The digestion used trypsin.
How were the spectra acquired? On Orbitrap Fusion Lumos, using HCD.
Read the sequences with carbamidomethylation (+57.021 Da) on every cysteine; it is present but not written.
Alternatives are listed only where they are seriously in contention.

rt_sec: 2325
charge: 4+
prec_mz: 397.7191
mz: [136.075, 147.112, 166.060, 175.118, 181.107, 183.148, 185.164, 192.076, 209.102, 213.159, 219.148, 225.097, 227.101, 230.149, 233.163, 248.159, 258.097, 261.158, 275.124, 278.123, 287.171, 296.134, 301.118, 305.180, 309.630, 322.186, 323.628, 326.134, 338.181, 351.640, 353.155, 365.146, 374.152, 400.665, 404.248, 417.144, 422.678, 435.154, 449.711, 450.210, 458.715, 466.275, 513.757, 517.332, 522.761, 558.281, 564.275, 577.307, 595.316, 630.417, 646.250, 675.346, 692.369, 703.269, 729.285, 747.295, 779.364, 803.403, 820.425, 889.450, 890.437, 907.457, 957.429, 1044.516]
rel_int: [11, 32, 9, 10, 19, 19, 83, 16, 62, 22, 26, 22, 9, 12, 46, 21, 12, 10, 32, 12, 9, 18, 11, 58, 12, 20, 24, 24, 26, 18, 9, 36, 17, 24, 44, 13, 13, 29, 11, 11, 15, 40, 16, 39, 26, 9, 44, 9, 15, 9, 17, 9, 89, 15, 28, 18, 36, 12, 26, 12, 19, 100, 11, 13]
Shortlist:
1. LVFLAHSQPEYRK | 0.99
Modified residues: none
Molecular formula: C74H114N20O19
Precursor error: -6.0 ppm
Bond coverage: 9 of 12
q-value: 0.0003
Fragment ions: {"136.08": "Y immonium", "147.11": "y1", "185.16": "a2", "213.16": "b2", "278.12": "internal-AHS-H2O", "296.13": "internal-AHS", "322.19": "internal-LAH", "353.16": "internal-HSQ", "450.21": "internal-HSQP", "466.28": "y3", "513.76": "y8-H2O++", "522.76": "y8++", "558.28": "y9++", "577.31": "y4-H2O", "595.32": "y4", "675.35": "y5-NH3", "692.37": "y5", "803.40": "y6-NH3", "820.43": "y6", "889.45": "y7-H2O", "890.44": "y7-NH3", "907.46": "y7", "1044.52": "y8"}